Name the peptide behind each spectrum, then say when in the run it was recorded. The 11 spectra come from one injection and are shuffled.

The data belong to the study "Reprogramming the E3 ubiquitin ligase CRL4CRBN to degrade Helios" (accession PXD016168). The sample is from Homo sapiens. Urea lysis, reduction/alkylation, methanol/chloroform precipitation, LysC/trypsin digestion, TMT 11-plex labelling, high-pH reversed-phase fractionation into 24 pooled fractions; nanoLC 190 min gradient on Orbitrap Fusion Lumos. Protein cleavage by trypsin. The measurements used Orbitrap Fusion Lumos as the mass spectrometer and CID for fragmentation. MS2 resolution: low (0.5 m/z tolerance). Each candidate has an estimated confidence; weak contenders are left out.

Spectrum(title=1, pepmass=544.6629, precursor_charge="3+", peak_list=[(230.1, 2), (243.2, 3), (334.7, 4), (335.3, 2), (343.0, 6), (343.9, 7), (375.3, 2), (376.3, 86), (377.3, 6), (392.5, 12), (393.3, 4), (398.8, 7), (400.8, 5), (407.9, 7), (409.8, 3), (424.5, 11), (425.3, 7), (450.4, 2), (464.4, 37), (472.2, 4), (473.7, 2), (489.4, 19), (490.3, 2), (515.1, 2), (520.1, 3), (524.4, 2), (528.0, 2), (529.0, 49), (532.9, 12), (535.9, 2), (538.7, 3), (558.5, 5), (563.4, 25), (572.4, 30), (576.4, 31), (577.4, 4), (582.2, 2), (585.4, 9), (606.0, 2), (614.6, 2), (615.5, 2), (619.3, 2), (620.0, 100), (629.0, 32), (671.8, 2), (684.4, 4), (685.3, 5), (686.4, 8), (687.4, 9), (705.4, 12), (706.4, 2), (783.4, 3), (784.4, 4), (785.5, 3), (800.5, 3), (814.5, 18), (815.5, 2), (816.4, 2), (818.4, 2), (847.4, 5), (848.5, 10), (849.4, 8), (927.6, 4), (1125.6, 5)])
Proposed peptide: [TMT6plex]-NQITQLESLK[TMT6plex], probability 99%
Fragment ions: 620.0 (b9-H2O 2+), 376.3 (y1), 529.0 (b7 2+), 464.4 (b6 2+), 629.0 (b9 2+), 576.4 (y3), 572.4 (b8 2+), 563.4 (b8-H2O 2+), 489.4 (y2), 814.5 (b5), 705.4 (y4), 585.4 (b3), 687.4 (y4-H2O), 686.4 (b4), 407.9 (b5 2+), 398.8 (b5-H2O 2+), 377.3 (y1 M+1), 1125.6 (b8-H2O), 558.5 (y3-H2O), 927.6 (b6), 472.2 (b2), 577.4 (y3 M+1), 409.8 (y5 2+), 800.5 (y5-H2O), 815.5 (b5 M+1), 818.4 (y5), 490.3 (y2 M+1), 706.4 (y4 M+1)
Retention time: 106.4 min

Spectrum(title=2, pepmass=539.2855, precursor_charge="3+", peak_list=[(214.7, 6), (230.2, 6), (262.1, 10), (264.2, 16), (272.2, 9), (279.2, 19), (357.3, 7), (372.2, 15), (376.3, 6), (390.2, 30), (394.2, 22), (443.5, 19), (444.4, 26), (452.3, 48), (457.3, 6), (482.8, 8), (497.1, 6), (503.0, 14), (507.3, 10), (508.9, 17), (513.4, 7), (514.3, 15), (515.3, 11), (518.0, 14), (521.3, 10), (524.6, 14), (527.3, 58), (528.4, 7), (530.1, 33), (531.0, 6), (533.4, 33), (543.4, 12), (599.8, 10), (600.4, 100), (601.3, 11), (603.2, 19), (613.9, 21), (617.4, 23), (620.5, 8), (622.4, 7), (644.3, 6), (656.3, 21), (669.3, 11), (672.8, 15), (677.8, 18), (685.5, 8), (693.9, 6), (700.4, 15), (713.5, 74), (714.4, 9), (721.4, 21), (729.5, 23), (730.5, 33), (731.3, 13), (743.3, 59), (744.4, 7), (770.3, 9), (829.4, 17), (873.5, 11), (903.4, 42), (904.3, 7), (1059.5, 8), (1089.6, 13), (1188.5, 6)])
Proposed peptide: [TMT6plex]-TLVGIC[Carbamidomethyl]SEHQSR, probability 99%
Fragment ions: 600.4 (b4), 713.5 (b5), 743.3 (y6), 527.3 (y4), 452.3 (y7 2+), 903.4 (y7), 533.4 (precursor-H2O 3+), 390.2 (y3), 444.4 (b2), 613.9 (b9 2+), 656.3 (y5), 721.4 (b11 2+), 677.8 (b10 2+), 508.9 (y8 2+), 264.2 (y4 2+), 372.2 (y6 2+ or y3-H2O), 1089.6 (b8), 543.4 (b3), 601.3 (b4 M+1), 669.3 (b10-NH3 2+ or b10-H2O 2+), 873.5 (b6), 262.1 (y2), 714.4 (b5 M+1), 685.5 (a5), 357.3 (b5 2+), 528.4 (y4 M+1), 904.3 (y7 M+1), 744.4 (y6 M+1)
Retention time: 28.9 min

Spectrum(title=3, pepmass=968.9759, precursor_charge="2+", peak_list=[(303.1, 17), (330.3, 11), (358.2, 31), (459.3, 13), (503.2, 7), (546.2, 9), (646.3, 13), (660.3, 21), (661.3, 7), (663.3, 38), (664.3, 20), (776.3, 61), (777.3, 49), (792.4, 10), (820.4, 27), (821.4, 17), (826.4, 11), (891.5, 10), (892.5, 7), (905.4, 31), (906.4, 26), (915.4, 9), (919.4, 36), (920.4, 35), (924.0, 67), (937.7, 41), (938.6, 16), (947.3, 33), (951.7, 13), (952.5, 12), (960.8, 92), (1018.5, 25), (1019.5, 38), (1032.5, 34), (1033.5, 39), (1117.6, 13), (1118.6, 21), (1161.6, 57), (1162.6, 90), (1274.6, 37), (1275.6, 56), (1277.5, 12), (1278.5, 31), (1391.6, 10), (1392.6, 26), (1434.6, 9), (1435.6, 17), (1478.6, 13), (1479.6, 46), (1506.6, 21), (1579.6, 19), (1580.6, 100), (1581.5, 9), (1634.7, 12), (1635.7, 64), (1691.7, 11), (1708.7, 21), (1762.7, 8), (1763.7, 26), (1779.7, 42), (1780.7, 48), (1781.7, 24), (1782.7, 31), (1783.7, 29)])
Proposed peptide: [TMT6plex]-QTSNC[Carbamidomethyl]VLEIC[Carbamidomethyl]AEQR, probability 99%
Fragment ions: 960.8 (precursor-NH3 2+), 776.3 (y6), 1161.6 (b8), 663.3 (y5), 1274.6 (b9), 919.4 (b6), 1032.5 (b7), 905.4 (y7), 358.2 (b1), 820.4 (b5), 1018.5 (y8), 660.3 (b4), 664.3 (y5 M+1), 1579.6 (y13), 303.1 (y2), 821.4 (b5 M+1), 1478.6 (y12), 646.3 (y5-NH3), 459.3 (b2), 1117.6 (y9), 1277.5 (y10), 1634.7 (b12), 330.3 (a1), 891.5 (a6), 792.4 (a5), 1391.6 (y11), 1434.6 (b10), 546.2 (b3), 1762.7 (b13), 661.3 (b4 M+1), 503.2 (y4)
Retention time: 54.6 min

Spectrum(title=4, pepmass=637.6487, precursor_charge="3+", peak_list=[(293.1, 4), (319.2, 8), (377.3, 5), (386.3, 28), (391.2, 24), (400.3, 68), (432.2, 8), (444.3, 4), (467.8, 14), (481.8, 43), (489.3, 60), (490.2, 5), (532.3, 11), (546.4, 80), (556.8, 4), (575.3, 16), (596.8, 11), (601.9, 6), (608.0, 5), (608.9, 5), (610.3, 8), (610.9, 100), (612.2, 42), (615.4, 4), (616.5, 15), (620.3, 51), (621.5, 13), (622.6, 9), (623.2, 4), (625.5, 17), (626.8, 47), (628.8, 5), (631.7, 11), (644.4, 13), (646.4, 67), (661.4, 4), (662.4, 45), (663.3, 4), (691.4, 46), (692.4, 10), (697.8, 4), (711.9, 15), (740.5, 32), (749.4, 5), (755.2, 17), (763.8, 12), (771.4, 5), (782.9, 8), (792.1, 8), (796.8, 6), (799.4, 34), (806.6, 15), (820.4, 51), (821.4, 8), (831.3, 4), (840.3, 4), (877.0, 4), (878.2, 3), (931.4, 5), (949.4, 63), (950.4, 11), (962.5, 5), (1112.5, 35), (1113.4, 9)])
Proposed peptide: [TMT6plex]-TLMSHYEEAMGLSGR, probability 99%
Fragment ions: 610.9 (b8 2+), 546.4 (b7 2+), 400.3 (b5 2+), 646.4 (b9 2+), 949.4 (y9), 489.3 (y5), 620.3 (y6), 820.4 (y8), 691.4 (y7), 662.4 (b4), 481.8 (b6 2+), 1112.5 (y10), 799.4 (b5), 740.5 (b11 2+), 625.5 (y11 2+), 575.3 (b3), 711.9 (b10 2+), 616.5 (y11-H2O 2+), 644.4 (b4-H2O), 950.4 (y9 M+1), 631.7 (precursor-H2O 3+), 692.4 (y7 M+1), 1113.4 (y10 M+1), 821.4 (y8 M+1), 319.2 (y3), 432.2 (y4), 601.9 (b8-H2O 2+), 796.8 (b12 2+), 962.5 (b6), 490.2 (y5 M+1), 771.4 (a5), 931.4 (y9-H2O), 663.3 (b4 M+1), 556.8 (y10 2+), 444.3 (b2), 840.3 (b13 2+), 831.3 (b13-H2O 2+)
Retention time: 93.1 min

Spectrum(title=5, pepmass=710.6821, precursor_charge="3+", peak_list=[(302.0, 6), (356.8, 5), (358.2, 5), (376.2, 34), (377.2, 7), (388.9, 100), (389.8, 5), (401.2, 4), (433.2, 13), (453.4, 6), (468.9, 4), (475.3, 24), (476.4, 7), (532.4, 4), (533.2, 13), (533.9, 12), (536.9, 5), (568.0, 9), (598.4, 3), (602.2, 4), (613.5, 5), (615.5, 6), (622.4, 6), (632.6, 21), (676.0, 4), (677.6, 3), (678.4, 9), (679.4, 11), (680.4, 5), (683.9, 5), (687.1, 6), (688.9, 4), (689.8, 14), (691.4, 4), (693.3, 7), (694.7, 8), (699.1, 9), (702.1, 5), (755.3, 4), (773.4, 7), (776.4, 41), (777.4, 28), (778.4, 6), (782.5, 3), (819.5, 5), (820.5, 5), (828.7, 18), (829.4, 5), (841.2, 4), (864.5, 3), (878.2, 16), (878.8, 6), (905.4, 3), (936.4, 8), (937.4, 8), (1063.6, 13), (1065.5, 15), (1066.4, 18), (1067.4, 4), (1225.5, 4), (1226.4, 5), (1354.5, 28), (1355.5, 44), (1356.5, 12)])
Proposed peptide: [TMT6plex]-IEWDYEC[Carbamidomethyl]EPGM[Oxidation]VK[TMT6plex], probability 99%
Fragment ions: 388.9 (y5 2+), 776.4 (y5), 376.2 (y1), 1354.5 (b8), 475.3 (y2), 828.7 (b11 2+), 878.2 (b12 2+), 1065.5 (y7 or b6), 533.2 (y7 2+ or b6 2+), 679.4 (y4), 936.4 (b5), 773.4 (b4), 476.4 (y2 M+1), 377.2 (y1 M+1), 453.4 (y6 2+), 622.4 (y3), 680.4 (y4 M+1), 1225.5 (b7), 905.4 (y6)
Retention time: 119.3 min

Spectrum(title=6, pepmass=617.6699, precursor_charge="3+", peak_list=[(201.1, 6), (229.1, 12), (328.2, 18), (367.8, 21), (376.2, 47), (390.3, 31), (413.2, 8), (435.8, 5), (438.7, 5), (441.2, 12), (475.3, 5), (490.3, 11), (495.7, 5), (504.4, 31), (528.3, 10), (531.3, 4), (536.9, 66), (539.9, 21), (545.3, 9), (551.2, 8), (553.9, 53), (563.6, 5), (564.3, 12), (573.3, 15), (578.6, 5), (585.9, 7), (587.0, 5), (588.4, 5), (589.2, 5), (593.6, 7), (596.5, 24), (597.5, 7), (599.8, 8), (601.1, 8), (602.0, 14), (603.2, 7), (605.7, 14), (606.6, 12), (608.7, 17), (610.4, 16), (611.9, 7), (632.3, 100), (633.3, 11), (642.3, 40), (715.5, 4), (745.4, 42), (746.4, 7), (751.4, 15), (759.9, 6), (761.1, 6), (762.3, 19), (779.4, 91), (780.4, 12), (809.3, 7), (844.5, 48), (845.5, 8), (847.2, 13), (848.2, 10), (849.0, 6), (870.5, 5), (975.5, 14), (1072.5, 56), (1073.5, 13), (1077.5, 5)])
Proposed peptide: [TMT6plex]-GLQNHPMVLPIC[Carbamidomethyl]SR, probability 99%
Fragment ions: 632.3 (y5), 779.4 (b5), 536.9 (y9 2+), 1072.5 (y9), 553.9 (b8 2+), 844.5 (y7), 745.4 (y6), 642.3 (b4), 390.3 (b5 2+), 504.4 (b7 2+), 596.5 (y10-H2O 2+), 762.3 (b5-NH3), 610.4 (b9 2+), 751.4 (a5), 605.7 (y10 2+), 975.5 (y8), 1073.5 (y9 M+1), 780.4 (b5 M+1), 633.3 (y5 M+1), 528.3 (b3), 545.3 (b8-NH3 2+ or b8-H2O 2+), 845.5 (y7 M+1), 746.4 (y6 M+1), 438.7 (b6 2+), 715.5 (b11 2+)
Retention time: 78.3 min

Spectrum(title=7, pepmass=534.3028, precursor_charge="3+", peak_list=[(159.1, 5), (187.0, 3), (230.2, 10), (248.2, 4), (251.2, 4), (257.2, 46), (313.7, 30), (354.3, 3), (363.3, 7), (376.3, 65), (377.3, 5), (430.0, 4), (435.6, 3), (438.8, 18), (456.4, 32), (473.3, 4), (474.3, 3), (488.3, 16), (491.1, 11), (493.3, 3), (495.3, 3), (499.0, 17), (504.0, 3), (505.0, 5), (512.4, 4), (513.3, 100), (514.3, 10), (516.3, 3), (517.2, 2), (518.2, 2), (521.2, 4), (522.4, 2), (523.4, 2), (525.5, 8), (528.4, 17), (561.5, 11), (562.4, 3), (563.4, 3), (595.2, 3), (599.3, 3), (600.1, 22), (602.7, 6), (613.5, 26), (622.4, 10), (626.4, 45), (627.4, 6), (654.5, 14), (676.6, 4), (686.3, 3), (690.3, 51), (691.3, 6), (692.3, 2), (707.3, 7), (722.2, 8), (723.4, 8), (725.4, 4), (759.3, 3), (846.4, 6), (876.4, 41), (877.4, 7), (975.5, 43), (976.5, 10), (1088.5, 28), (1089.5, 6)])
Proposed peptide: [TMT6plex]-EAMEWVIHK[TMT6plex], probability 99%
Fragment ions: 513.3 (y2), 376.3 (y1), 690.3 (b4), 257.2 (y2 2+), 626.4 (y3), 975.5 (b6), 876.4 (b5), 456.4 (y5 2+), 313.7 (y3 2+), 1088.5 (b7), 613.5 (b8 2+), 438.8 (b5 2+), 528.4 (precursor-H2O 3+), 488.3 (b6 2+), 514.3 (y2 M+1), 976.5 (b6 M+1), 363.3 (y4 2+), 877.4 (b5 M+1), 691.3 (b4 M+1), 627.4 (y3 M+1), 1089.5 (b7 M+1), 159.1 (imm. W), 377.3 (y1 M+1), 725.4 (y4), 495.3 (y2-H2O)
Retention time: 105.9 min

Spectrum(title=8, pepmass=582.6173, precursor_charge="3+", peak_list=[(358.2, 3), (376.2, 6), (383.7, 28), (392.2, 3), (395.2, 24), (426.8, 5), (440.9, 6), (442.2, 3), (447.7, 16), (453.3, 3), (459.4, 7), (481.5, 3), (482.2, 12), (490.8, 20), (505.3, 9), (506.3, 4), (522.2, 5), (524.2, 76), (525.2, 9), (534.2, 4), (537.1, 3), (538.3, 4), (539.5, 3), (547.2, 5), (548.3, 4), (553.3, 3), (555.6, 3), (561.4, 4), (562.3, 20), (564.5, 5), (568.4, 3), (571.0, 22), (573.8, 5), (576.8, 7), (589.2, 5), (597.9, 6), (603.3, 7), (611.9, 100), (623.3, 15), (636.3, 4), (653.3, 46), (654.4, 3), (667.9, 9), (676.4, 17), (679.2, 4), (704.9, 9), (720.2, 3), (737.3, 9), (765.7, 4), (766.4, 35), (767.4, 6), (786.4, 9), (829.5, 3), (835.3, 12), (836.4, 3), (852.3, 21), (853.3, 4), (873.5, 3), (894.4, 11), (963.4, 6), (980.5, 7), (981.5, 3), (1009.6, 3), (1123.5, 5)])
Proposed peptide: [TMT6plex]-YEMLQDNVEGYR, probability 99%
Fragment ions: 611.9 (b8 2+), 524.2 (y4), 653.3 (b3), 766.4 (b4), 383.7 (b4 2+), 395.2 (y3), 852.3 (y7), 562.3 (b7 2+), 490.8 (y8 2+), 676.4 (b9 2+), 447.7 (b5 2+), 623.3 (y5), 835.3 (y7-NH3), 482.2 (y8-NH3 2+ or y8-H2O 2+), 894.4 (b5), 704.9 (b10 2+), 525.2 (y4 M+1), 737.3 (y6), 505.3 (b6 2+), 786.4 (b11 2+), 980.5 (y8), 767.4 (b4 M+1), 522.2 (b2), 1123.5 (b7), 426.8 (y7 2+), 853.3 (y7 M+1), 654.4 (b3 M+1), 1009.6 (b6), 836.4 (y7-NH3 M+1), 981.5 (y8 M+1)
Retention time: 83.5 min

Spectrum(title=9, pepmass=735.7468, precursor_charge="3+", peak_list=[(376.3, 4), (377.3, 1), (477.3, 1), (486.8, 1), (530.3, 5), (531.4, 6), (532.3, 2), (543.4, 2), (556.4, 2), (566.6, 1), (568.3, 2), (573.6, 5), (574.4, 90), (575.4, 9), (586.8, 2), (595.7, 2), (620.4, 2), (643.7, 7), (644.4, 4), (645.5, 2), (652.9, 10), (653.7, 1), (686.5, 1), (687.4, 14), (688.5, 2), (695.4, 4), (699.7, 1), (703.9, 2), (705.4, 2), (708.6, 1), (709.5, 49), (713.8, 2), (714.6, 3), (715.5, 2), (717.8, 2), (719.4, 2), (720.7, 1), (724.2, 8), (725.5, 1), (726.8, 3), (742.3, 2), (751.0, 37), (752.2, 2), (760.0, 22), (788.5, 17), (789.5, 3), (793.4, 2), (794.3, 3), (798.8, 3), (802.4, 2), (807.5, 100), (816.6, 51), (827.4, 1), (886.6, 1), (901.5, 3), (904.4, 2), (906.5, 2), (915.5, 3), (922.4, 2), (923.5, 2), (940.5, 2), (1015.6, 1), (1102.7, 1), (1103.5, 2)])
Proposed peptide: [TMT6plex]-NHSTSFSLSNLTLPTK[TMT6plex], probability 99%
Fragment ions: 807.5 (b13-H2O 2+), 574.4 (y3), 816.6 (b13 2+), 709.5 (b11 2+), 751.0 (b12-H2O 2+), 760.0 (b12 2+ or y12-H2O 2+), 788.5 (y5), 687.4 (y4), 652.9 (b10 2+), 575.4 (y3 M+1), 376.3 (y1), 915.5 (b15 2+), 789.5 (y5 M+1), 901.5 (y6), 586.8 (b9-H2O 2+), 688.5 (y4 M+1), 377.3 (y1 M+1)
Retention time: 128.9 min

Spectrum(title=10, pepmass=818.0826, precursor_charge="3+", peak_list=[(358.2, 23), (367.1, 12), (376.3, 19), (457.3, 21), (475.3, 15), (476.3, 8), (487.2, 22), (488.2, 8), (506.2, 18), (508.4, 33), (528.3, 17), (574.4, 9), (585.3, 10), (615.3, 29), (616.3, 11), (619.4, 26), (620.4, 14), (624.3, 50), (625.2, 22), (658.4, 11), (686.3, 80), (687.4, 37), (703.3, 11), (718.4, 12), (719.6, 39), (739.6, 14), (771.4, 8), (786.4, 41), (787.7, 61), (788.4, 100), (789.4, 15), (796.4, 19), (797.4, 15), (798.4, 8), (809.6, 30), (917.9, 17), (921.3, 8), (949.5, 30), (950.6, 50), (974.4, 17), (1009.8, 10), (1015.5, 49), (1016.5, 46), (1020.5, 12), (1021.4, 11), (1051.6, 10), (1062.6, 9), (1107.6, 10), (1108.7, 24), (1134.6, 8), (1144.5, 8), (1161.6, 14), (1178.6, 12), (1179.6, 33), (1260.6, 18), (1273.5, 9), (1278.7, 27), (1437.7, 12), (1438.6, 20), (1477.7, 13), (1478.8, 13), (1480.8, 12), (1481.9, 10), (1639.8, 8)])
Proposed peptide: [TMT6plex]-AGEQAQPPGDQEPEAVLAM[Oxidation]LR, probability 99%
Fragment ions: 686.3 (b5), 1015.5 (y9), 786.4 (a6), 719.6 (b12 2+), 687.4 (b5 M+1), 508.4 (y9 2+), 615.3 (b4), 619.4 (y5), 358.2 (b2), 487.2 (b3), 796.4 (b6-H2O), 506.2 (y4), 917.9 (b16 2+), 789.4 (y7), 620.4 (y5 M+1), 718.4 (y6), 1437.7 (b12), 616.3 (b4 M+1), 658.4 (a5), 1009.8 (b18 2+), 771.4 (y14 2+ or y7-H2O), 1144.5 (y10)
Retention time: 124.4 min

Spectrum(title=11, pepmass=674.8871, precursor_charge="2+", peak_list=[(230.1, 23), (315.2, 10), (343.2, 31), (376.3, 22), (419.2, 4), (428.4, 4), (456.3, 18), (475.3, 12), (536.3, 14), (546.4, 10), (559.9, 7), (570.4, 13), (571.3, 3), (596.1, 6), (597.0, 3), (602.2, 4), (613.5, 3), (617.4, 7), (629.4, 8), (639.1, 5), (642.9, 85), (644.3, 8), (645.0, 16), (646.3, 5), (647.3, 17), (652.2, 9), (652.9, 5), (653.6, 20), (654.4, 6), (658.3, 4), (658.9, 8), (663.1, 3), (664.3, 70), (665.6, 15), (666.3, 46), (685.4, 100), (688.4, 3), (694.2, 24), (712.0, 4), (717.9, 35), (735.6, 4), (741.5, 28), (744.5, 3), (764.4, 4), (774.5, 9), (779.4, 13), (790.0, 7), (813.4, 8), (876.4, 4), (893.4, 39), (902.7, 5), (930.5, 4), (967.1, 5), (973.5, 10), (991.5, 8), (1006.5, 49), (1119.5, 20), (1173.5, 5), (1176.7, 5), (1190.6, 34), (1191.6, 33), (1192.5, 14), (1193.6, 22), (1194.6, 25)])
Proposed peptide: [TMT6plex]-LLNDQC[Carbamidomethyl]K[TMT6plex], probability 99%
Fragment ions: 685.4 (b4), 664.3 (y3), 1006.5 (y6), 666.3 (precursor-H2O 2+), 893.4 (y5), 343.2 (b1), 376.3 (y1), 456.3 (b2), 647.3 (y3-NH3), 536.3 (y2), 779.4 (y4), 570.4 (b3), 315.2 (a1), 973.5 (b6), 813.4 (b5), 428.4 (a2), 876.4 (y5-NH3), 571.3 (b3 M+1)
Retention time: 44.1 min